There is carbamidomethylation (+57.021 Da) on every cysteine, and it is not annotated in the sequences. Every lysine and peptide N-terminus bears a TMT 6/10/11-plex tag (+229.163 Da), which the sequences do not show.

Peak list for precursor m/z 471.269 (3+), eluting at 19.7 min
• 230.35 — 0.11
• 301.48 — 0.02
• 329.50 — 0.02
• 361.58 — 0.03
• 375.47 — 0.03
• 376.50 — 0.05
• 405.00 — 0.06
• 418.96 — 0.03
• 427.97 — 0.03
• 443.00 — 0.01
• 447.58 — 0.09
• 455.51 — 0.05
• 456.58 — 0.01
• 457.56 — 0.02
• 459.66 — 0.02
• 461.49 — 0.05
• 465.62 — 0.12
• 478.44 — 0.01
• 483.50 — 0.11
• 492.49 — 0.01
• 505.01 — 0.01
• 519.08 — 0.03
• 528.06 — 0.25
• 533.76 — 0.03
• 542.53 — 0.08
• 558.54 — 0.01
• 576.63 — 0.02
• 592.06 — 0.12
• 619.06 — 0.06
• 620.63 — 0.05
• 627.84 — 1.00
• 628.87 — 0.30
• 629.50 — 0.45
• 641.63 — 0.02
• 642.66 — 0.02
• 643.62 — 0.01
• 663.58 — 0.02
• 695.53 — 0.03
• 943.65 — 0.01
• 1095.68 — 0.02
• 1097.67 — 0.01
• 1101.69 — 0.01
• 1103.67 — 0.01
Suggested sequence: unassigned
Precursor neutral mass: 1410.785 Da

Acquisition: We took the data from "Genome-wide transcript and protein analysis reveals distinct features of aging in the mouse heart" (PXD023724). In terms of species, the sample is from Mus musculus. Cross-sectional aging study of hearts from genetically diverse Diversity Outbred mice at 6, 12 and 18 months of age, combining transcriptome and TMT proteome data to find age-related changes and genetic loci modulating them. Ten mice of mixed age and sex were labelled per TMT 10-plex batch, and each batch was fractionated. Conditions of this sample: strain: Diversity Outbred; material: heart; mixed in run: 10 mice of ages 6, 12 and 18 months, both sexes. Cleaved with trypsin. Mass spectrometer Orbitrap Fusion, fragmentation CID. MS2 resolution: low (0.5 m/z tolerance).